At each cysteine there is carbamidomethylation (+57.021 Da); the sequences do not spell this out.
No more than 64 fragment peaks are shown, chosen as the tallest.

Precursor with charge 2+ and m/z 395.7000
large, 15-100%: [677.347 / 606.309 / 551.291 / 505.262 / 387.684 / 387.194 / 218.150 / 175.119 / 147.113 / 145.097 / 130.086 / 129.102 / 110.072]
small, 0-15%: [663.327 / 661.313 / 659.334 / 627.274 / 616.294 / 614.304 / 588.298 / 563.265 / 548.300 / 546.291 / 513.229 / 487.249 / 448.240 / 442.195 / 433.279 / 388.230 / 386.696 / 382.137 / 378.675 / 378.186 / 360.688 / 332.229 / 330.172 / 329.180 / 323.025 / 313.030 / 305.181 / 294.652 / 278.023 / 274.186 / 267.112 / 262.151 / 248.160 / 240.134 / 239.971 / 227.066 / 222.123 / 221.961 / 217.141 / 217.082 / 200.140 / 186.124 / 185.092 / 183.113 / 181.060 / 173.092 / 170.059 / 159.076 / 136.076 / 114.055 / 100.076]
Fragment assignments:
129.102	y1-H2O
147.113	y1
505.262	y5
130.086	y1-NH3
218.150	y2
606.309	y6
677.347	y7
185.092	b2
200.140	y2-H2O
114.055	b1
659.334	y7-H2O
448.240	y4
329.180	y3-H2O
487.249	y5-H2O
294.652	y6-H2O++
386.696	prec-H2O++
588.298	y6-H2O
First choice: [Acetyl]-AATGTEAK
Est. probability: 0.99
PTMs: acetylation on the N-terminus; Share of listed intensity explained: 45%; Bonds covered: 6 of 7; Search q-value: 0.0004; Protein match: Uridine phosphorylase 1 (Upp1, P52624); Location: 2-9; Protein's organism: Mus musculus; Measured neutral mass: 789.385 Da

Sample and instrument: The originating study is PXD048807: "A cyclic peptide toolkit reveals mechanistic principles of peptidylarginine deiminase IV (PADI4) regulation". Material from Mus musculus was analysed. Recorded for this sample: strain: E14 mouse embryonic stem cells; material: cell lysate; genotype: stable expression of human PADI4; extract: cyclic peptide pull-down. Protein cleavage by trypsin. Instrument = Q Exactive; fragmentation = HCD.